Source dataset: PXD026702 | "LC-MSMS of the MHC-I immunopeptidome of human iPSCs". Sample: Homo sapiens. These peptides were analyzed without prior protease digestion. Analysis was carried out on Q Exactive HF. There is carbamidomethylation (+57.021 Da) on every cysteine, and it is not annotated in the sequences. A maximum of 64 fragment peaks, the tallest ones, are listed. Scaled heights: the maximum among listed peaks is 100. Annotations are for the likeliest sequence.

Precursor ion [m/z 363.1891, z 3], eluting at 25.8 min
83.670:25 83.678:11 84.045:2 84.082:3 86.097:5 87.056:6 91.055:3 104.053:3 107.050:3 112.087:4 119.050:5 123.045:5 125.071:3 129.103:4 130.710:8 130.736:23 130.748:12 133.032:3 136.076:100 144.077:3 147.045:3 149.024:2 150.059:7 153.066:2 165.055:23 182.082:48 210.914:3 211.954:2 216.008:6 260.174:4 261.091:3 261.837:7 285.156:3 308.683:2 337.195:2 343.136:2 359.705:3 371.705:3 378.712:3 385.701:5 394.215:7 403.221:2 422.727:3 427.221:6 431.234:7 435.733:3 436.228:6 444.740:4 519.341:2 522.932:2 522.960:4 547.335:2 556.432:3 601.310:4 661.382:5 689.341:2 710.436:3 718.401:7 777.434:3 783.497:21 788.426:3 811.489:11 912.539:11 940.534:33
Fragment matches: Y immonium = 136.076; y1 = 182.082; b7-H2O^2 = 394.215; b6 = 718.401; N immonium = 87.056; b5 = 661.382; b8-H2O^2 = 444.740; R-NH3 immonium = 112.087; K-NH3 immonium = 84.082; b6^2 = 359.705; b7^2 = 403.221; b4 = 547.335; a4 = 519.341
Call: RKYVNGSTY, probability 98%
Theoretical neutral mass: 1086.5458 Da
Precursor error: -0.3 ppm
Backbone bonds with an ion: 5 of 8
Protein: Pre-mRNA-processing-splicing factor 8 (PRPF8, Q6P2Q9)
Residues: 217-225
Measured neutral mass: 1086.545 Da
Residues the ladder does not order: R1-V4